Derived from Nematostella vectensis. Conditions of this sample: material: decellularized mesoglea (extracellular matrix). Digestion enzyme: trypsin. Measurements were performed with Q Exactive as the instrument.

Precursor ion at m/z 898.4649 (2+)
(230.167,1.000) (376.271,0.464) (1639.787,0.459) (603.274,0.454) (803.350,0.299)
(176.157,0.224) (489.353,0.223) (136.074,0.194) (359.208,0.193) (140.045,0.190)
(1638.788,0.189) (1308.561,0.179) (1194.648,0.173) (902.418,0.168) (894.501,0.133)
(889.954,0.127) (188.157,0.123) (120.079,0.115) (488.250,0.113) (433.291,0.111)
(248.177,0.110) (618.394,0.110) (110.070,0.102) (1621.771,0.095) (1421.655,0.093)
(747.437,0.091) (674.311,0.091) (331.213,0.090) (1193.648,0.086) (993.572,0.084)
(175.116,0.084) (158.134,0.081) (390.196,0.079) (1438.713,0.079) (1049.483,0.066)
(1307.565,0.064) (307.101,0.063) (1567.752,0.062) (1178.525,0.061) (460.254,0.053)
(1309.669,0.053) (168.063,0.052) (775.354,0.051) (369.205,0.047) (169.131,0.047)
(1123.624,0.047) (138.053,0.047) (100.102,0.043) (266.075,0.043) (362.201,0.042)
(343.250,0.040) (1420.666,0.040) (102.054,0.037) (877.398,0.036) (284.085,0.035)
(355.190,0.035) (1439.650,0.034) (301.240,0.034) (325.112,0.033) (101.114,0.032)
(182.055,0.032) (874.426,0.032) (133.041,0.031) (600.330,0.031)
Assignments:
* 376.271 = y1 +K(tmt)
* 489.353 = y2 +L
* 618.394 = y3 +E
* 747.437 = y4 +E
* 894.501 = y5 +F
* 993.572 = y6 +V
* 1193.648 = y8 +AE
* 359.208 = b1 +(tmt)-E
* 488.250 = b2 +E
* 603.274 = b3 +D
* 674.311 = b4 +A
* 803.350 = b5 +E
* 902.418 = b6 +V
* 1049.483 = b7 +F
* 1178.525 = b8 +E
* 1307.565 = b9 +E
* 331.213 = a1
* 460.254 = a2
* 775.354 = a5
* 874.426 = a6
* 889.954 = p-NH3++
* 102.054 = imm E
* 120.079 = imm F
* 230.167 = cleaved tag
Possible sequences:
- (tmt)-EEDAEVFEELK(tmt) (0.99)
Mods: a TMT 6/10/11-plex tag on the N-terminus and a TMT 6/10/11-plex tag on K11
Theoretical neutral mass: 1794.9293 Da
Explained intensity: 54%
Cleavages seen: 10 of 10
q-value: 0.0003
Source protein: ADF-H domain-containing protein (NEMVEDRAFT_v1g204136, A7RYT0)
Protein positions: 70-80
Measured neutral mass: 1794.915 Da